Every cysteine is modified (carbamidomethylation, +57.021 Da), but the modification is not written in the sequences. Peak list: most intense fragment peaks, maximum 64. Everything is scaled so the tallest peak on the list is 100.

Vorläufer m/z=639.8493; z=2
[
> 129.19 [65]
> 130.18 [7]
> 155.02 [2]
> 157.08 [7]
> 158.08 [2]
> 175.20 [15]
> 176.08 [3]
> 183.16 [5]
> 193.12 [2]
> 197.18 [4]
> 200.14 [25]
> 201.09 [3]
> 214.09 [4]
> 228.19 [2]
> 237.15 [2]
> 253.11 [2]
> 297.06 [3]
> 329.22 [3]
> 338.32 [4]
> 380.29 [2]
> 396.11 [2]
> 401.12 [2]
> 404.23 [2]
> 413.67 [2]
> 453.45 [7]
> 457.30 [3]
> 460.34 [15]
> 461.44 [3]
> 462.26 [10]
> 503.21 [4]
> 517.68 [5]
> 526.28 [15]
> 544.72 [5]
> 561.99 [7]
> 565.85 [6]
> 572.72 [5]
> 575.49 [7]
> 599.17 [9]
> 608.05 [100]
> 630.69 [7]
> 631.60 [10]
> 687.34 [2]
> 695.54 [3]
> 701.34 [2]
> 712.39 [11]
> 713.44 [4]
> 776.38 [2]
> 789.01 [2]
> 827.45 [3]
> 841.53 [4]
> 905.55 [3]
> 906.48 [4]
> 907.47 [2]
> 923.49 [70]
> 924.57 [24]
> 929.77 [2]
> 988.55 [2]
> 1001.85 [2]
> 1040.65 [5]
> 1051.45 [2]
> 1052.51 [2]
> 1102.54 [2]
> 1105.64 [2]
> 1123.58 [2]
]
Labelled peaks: 129.19: a2, 175.20: y1, 200.14: a3, 228.19: b3, 338.32: b4-H2O, 460.34: y4, 461.44: y4+i, 462.26: y8^2, 526.28: y9^2, 561.99: y10^2, 575.49: y5, 631.60: prec-NH3^2, 712.39: y6, 713.44: y6+i, 905.55: y8-H2O, 923.49: y8, 924.57: y8+i, 988.55: b10-NH3
Assignment: GVAKPNHDSVVR (0.99)
Modified residues: none | Elemental formula: C54H91N19O17 | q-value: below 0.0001 | Species: Mycolicibacterium smegmatis | Measured neutral mass: 1277.684 Da | Residues whose order the peaks leave open: G1-V2, P5-N6, S9-V11

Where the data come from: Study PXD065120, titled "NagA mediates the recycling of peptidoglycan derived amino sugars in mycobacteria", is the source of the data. The sample was prepared from Mycolicibacterium smegmatis. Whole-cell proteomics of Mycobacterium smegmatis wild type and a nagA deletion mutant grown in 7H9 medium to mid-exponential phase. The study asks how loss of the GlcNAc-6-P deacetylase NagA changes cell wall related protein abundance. Experimental condition: material: whole cells; medium: Middlebrook 7H9; time: mid-exponential phase (OD600 0.8); genotype: nagA deletion mutant. The digestion used trypsin. The measurements were made on Orbitrap Fusion. Expect fragment mass errors of up to 0.5 m/z.